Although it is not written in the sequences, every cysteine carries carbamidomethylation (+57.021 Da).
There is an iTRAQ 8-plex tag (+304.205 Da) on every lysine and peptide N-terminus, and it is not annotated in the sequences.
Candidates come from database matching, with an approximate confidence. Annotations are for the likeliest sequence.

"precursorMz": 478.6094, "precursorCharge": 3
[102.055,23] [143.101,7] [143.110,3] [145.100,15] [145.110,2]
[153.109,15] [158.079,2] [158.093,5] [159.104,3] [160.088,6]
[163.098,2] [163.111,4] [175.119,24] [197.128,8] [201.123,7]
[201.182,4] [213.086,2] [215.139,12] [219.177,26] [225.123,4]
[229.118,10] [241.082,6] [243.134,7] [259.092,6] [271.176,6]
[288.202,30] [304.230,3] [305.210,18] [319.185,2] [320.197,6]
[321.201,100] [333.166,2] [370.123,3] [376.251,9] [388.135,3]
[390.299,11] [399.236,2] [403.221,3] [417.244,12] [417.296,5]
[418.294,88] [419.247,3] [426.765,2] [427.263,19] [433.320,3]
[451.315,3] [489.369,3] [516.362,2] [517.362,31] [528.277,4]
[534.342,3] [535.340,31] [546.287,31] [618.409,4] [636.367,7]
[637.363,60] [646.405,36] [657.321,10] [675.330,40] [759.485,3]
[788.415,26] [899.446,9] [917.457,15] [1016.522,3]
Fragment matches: 418.294 -> b1, 675.330 -> y5, 646.405 -> b3, 517.362 -> b2, 546.287 -> y4, 288.202 -> y2, 788.415 -> y6, 175.119 -> y1, 102.055 -> immonium E, 305.210 -> tag ion, 917.457 -> y7, 417.244 -> y3, 215.139 -> internal EL-CO, 390.299 -> a1, 229.118 -> internal VE, 657.321 -> y5-H2O, 899.446 -> y7-H2O, 201.123 -> internal VE-CO, 243.134 -> internal EL, 271.176 -> y2-NH3, 241.082 -> internal EE-H2O, 259.092 -> internal EE, 158.093 -> y1-NH3, 528.277 -> y4-H2O, 618.409 -> a3, 225.123 -> internal EL-H2O, 1016.522 -> y8, 759.485 -> b4, 489.369 -> a2, 370.123 -> internal EEE-H2O, 388.135 -> internal EEE, 399.236 -> y3-H2O
Peptide: IVELEEELR
Confidence: confident
Molecular formula: C56[13C]7H108N15[15N]O21
Precursor mass error: -1.1 ppm
Matched intensity: 58%
Bonds covered: 8 of 8
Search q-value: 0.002
Neutral mass: 1432.806 Da
Stretches of unproven order: none

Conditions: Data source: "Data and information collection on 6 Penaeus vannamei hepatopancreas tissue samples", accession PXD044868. The sample analysed here came from Penaeus vannamei. Sample details: material: hepatopancreas; treatment: white spot syndrome virus infection; time: 12 h post infection. Protease used: trypsin. What were the spectra measured on? Q Exactive HF.